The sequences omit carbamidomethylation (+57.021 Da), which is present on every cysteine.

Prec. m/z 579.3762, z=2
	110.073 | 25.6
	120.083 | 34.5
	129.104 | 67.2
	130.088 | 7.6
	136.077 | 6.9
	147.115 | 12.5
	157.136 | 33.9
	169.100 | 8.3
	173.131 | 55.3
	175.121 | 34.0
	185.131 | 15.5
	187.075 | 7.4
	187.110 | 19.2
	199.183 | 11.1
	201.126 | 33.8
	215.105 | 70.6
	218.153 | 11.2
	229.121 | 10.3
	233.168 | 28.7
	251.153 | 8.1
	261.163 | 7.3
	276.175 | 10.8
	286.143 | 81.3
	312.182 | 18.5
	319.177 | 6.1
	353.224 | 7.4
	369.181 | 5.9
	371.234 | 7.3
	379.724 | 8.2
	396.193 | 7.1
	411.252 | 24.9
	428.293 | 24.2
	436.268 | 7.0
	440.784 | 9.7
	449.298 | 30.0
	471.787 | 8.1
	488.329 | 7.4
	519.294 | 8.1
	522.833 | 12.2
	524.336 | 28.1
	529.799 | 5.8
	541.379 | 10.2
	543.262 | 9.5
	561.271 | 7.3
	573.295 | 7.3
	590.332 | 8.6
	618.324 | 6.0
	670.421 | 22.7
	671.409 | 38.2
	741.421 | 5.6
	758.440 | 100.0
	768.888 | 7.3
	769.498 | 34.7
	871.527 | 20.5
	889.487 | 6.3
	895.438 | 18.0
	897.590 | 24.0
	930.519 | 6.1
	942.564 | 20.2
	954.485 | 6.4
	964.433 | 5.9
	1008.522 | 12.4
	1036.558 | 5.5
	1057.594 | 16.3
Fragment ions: immonium F = 120.08; y1-H2O = 129.10; y1-NH3 = 130.09; y1 = 147.12; y2-NH3 = 201.13; y2 = 218.15; a2 = 233.17; b2 = 261.16; y4 = 428.29; y8-NH3(2+) = 440.78; y8(2+) = 449.30; b4 = 488.33; y9(2+) = 522.83; y5 = 541.38; y6 = 670.42; y7 = 769.50; y8 = 897.59
Proposed peptide: LFKVELPLAK
Confidence in the match: likely, 75%
Other candidates: LFKVELPIAK - long shot, 25%
Measured neutral mass: 1156.738 Da
Probable second peptide in the scan: VDALSFIVHR (2+, m/z 578.83): y1 = 175.12; b2 = 215.11; b3 = 286.14; y2 = 312.18; y3 = 411.25; y4 = 524.34; y5 = 671.41; y6 = 758.44; y7 = 871.53; y8 = 942.56; y9 = 1057.59

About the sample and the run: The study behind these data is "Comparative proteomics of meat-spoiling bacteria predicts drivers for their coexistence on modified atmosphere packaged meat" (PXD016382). The proteins had been digested by trypsin. Data were collected with HCD fragmentation on Q Exactive HF-X.